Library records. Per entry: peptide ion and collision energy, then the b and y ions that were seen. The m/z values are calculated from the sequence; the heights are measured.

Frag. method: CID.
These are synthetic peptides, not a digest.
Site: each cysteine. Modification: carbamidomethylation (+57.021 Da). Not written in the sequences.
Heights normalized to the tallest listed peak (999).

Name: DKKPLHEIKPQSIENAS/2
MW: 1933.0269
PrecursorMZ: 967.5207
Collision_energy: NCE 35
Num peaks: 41
291.130 1 y3
372.224 29 b3
420.173 4 y4
469.277 5 b4
481.277 5 b8^2
487.251 3 y9^2
533.257 8 y5
545.324 2 b9^2
582.361 31 b5
608.314 5 y11^2
620.289 17 y6
657.880 10 b11^2
676.844 23 y12^2
701.396 44 b12^2
719.420 109 b6
733.386 43 y13^2
748.347 6 y7
757.938 107 b13^2
781.912 103 y14^2
822.459 212 b14^2
845.400 677 y8
845.960 677 y15^2
848.462 168 b7
879.481 190 b15^2
910.007 999 y16^2
914.999 719 b16^2
961.547 2 b8
973.495 83 y9
1086.579 147 y10
1089.641 493 b9
1186.694 14 b10
1215.622 115 y11
1314.753 77 b11
1352.680 117 y12
1401.785 27 b12
1465.765 21 y13
1514.869 40 b13
1562.817 403 y14
1643.911 9 b14
1690.912 5 y15
1757.954 1 b15

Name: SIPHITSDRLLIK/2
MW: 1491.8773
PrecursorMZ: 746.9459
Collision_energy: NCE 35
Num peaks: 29
260.197 16 y2
298.176 4 b3
325.187 2 b6^2
373.281 16 y3
379.250 3 y6^2
426.217 3 b8^2
435.235 11 b4
473.290 4 y8^2
486.365 52 y4
504.267 7 b9^2
548.319 18 b5
598.362 20 y10^2
617.351 78 b11^2
642.466 72 y5
646.888 999 y11^2
649.367 17 b6
673.893 84 b12^2
703.430 46 y12^2
757.493 7 y6
844.525 18 y7
851.426 37 b8
945.573 104 y8
1007.527 6 b9
1058.657 59 y9
1120.611 10 b10
1195.716 14 y10
1233.695 28 b11
1292.769 28 y11
1346.779 23 b12

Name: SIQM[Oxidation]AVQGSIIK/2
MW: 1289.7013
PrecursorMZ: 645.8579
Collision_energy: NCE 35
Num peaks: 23
201.123 20 b2
260.197 63 y2
323.200 3 y6^2
329.182 55 b3
373.281 62 y3
408.253 5 y8^2
460.313 81 y4
476.217 73 b4
517.334 404 y5
545.800 999 y10^2
547.254 155 b5
602.342 40 y11^2
645.393 1 y6
646.323 1 b6
744.461 225 y7
774.381 152 b7
815.499 200 y8
831.403 54 b8
918.435 54 b9
962.534 281 y9
1031.519 50 b10
1090.593 93 y10
1144.603 128 b11

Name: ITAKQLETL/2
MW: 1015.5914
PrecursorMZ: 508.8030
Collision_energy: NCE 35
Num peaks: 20
215.139 265 b2
233.150 537 y2
286.176 10 b3
328.211 5 b6^2
362.192 123 y3
366.219 1 y6^2
392.732 45 b7^2
401.737 21 y7^2
414.271 44 b4
443.256 977 b8^2
452.261 68 y8^2
475.276 24 y4
542.330 59 b5
603.335 39 y5
655.414 330 b6
731.430 76 y6
784.456 999 b7
802.467 607 y7
885.504 286 b8
903.515 123 y8

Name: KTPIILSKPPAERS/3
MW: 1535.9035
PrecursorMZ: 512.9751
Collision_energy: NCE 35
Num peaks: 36
196.100 1 y3^2
220.647 1 b4^2
230.150 29 b2
262.151 5 y2
277.189 2 b5^2
280.145 19 y5^2
327.203 1 b3
328.672 329 y6^2
333.731 2 b6^2
377.247 2 b7^2
391.194 2 y3
392.719 7 y7^2
440.287 7 b4
441.295 7 b8^2
462.231 11 y4
489.821 16 b9^2
492.777 45 y9^2
538.347 7 b10^2
549.319 82 y10^2
553.371 20 b5
559.283 75 y5
573.866 1 b11^2
605.861 15 y11^2
638.387 8 b12^2
654.388 999 y12^2
656.336 291 y6
666.455 27 b6
704.912 393 y13^2
716.438 14 b13^2
753.487 44 b7
784.431 9 y7
871.463 17 y8
881.582 50 b8
984.547 8 y9
1097.631 2 y10
1210.715 1 y11